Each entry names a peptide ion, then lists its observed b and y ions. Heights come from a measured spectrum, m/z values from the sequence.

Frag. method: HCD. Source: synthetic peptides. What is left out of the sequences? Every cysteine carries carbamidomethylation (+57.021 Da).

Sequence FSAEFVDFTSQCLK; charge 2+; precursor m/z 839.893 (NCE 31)
147.113 115 y1;
235.108 198 b2;
260.197 50 y2;
306.145 96 b3;
420.228 340 y3;
435.187 320 b4;
548.286 98 y4;
582.256 76 b5;
635.318 319 y5;
681.324 29 b6;
736.366 367 y6;
796.351 16 b7;
883.434 434 y7;
998.461 999 y8;
1097.530 591 y9;
1244.598 467 y10;
1373.641 119 y11;
1444.678 94 y12;
1531.710 39 y13

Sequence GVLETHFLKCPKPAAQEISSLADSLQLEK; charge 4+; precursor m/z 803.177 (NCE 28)
147.113 105 y1;
157.097 63 b2;
270.181 50 b3;
276.155 44 y2;
389.239 90 y3;
500.271 62 b5;
517.298 110 y4;
593.308 113 b10²⁺;
593.319 113 b16³⁺;
630.382 70 y5;
636.333 240 b17³⁺;
637.330 110 b6;
674.028 60 b18³⁺;
703.038 80 b19³⁺;
717.414 203 y6;
784.399 94 b7;
789.927 23 b14²⁺;
825.445 47 b15²⁺;
832.441 558 y7;
889.475 280 b16²⁺;
897.483 106 b8;
898.470 68 b25³⁺;
903.478 748 y8;
953.996 999 b17²⁺;
1010.538 221 b18²⁺;
1016.562 150 y9;
1025.578 41 b9;
1054.054 72 b19²⁺;
1097.570 147 b20²⁺;
1103.594 177 y10;
1190.626 306 y11

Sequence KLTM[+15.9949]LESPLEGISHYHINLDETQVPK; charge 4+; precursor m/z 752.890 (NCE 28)
147.113 60 y1;
242.186 76 b2;
244.166 999 y2;
343.234 115 y3;
366.702 43 b6²⁺;
410.218 151 b7²⁺;
458.744 265 b8²⁺;
465.251 15 y8²⁺;
471.293 23 y4;
490.269 62 b4;
515.286 53 b9²⁺;
522.272 35 y9²⁺;
560.950 79 y14³⁺;
572.340 74 y5;
578.814 56 y10²⁺;
579.807 97 b10²⁺;
598.644 40 y15³⁺;
603.353 110 b5;
608.318 129 b11²⁺;
617.651 150 y16³⁺;
618.314 170 b16³⁺;
647.344 37 y11²⁺;
656.008 74 b17³⁺;
660.666 132 y17³⁺;
694.023 335 b18³⁺;
698.360 24 y18³⁺;
701.383 148 y6;
708.376 38 b13²⁺;
728.875 113 y12²⁺;
730.711 321 y19³⁺;
731.717 146 b19³⁺;
732.396 270 b6;
759.722 116 y20³⁺;
770.060 101 b20³⁺;
776.906 32 b14²⁺;
797.405 149 y13²⁺;
813.074 86 b21³⁺;
816.410 251 y7;
819.428 692 b7;
840.431 41 y22³⁺;
840.921 452 y14²⁺;
846.756 62 b22³⁺;
858.437 55 b15²⁺;
889.443 188 y23³⁺;
897.463 132 y15²⁺;
922.465 85 b24³⁺;
923.125 77 y24³⁺;
925.973 695 y16²⁺;
926.967 566 b16²⁺;
929.494 175 y8;
983.509 61 b17²⁺;
990.495 542 y17²⁺;
1029.565 187 b9;
1043.537 175 y9;
1047.037 83 y18²⁺;
1095.563 105 y19²⁺;
1139.079 43 y20²⁺;
1156.621 56 y10;
1158.608 69 b10;
1215.629 137 b11;
1293.680 30 y11

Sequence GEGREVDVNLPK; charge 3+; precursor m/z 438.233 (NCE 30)
147.113 99 y1;
187.071 196 b2;
244.166 999 y2;
285.684 13 y5²⁺;
357.250 136 y3;
372.170 16 b7²⁺;
400.194 19 b4;
471.293 226 y4;
529.237 113 b5;
563.814 902 y10²⁺;
570.361 179 y5;
628.305 78 b6;
685.388 234 y6;
743.332 302 b7;
784.456 15 y7;
842.400 12 b8;
956.443 37 b9

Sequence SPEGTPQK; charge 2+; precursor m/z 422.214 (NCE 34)
147.113 800 y1;
185.092 608 b2;
372.224 972 y3;
378.698 938 y7²⁺;
530.293 518 y5;
659.336 999 y6;
756.389 58 y7

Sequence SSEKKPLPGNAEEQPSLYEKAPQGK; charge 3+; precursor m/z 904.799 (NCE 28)
175.071 41 b2;
204.134 130 y2;
304.114 65 b3;
429.246 537 y4;
432.209 100 b4;
460.745 80 y8²⁺;
500.283 226 y5;
555.301 91 b11²⁺;
560.304 486 b5;
609.330 758 y11²⁺;
619.822 194 b12²⁺;
628.378 170 y6;
673.359 68 y12²⁺;
684.344 289 b13²⁺;
737.880 147 y13²⁺;
748.373 808 b14²⁺;
757.420 150 y7;
770.441 304 b7;
796.899 102 b15²⁺;
840.415 60 b16²⁺;
896.957 237 b17²⁺;
920.484 358 y8;
971.979 551 y18²⁺;
1033.568 104 y9;
1077.047 769 y20²⁺;
1107.058 70 b20²⁺;
1109.595 80 b11;
1120.600 76 y10;
1141.095 166 y21²⁺;
1142.576 207 b21²⁺;
1217.652 999 y11;
1283.643 88 b24²⁺;
1367.680 106 b13;
1495.739 182 b14

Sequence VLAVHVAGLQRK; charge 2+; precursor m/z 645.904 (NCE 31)
147.113 102 y1;
213.160 425 b2;
284.197 711 b3;
303.214 37 y2;
383.265 87 b4;
386.245 17 y7²⁺;
431.272 43 y3;
454.775 651 y8²⁺;
504.309 272 y9²⁺;
520.324 395 b5;
539.828 421 y10²⁺;
572.851 73 b11²⁺;
596.370 180 y11²⁺;
601.378 334 y5;
619.393 255 b6;
672.415 999 y6;
690.430 91 b7;
747.451 23 b8;
771.484 678 y7;
908.542 785 y8;
1007.611 126 y9;
1078.648 192 y10